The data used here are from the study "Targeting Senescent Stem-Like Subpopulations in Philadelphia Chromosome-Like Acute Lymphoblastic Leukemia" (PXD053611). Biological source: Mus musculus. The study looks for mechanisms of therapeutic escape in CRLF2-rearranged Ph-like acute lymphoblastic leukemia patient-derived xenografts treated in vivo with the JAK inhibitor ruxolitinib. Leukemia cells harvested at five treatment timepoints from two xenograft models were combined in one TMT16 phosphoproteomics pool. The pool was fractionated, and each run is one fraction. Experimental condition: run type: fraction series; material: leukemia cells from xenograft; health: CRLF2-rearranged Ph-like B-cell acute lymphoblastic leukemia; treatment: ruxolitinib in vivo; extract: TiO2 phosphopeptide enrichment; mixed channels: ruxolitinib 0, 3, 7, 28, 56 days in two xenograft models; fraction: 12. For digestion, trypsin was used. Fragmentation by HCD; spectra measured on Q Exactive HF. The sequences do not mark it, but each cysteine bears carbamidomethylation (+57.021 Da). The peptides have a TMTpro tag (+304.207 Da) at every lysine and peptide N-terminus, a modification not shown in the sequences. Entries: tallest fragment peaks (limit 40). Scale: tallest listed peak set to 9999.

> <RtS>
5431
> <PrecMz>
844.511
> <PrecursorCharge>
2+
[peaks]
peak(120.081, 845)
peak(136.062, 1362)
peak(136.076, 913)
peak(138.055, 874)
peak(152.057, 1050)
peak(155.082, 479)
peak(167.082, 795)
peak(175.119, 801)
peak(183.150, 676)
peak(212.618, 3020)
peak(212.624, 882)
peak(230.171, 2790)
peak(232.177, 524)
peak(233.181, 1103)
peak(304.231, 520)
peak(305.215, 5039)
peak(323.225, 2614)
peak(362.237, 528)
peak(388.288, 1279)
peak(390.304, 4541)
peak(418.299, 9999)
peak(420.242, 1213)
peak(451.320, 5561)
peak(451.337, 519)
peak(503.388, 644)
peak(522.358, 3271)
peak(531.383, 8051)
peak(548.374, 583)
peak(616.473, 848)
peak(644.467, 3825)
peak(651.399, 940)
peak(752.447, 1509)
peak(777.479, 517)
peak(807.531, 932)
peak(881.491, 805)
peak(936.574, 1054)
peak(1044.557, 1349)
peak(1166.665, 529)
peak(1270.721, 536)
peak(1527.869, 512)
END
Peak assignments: y1 +K (451.32); y2 +A (522.36); y3 +E (651.40); y4 +T (752.45); y5 +E (881.49); y6 +Y (1044.56); y8 +LI (1270.72); b1 +L (418.30); b2 +L (531.38); b3 +I (644.47); b4 +Y (807.53); b5 +E (936.57); b7 +TE (1166.67); a1 (390.30); a2 (503.39); a3 (616.47); Imm-Y (136.08); cleaved tag (305.22)
Candidate peptides:
1) LLIYETEAK (99%)
Modified residues: only the fixed ones | Calculated mass: 1687.0053 Da | Intensity explained: 68% | Bond coverage: 8 of 8 | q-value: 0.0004 | Species: Mus musculus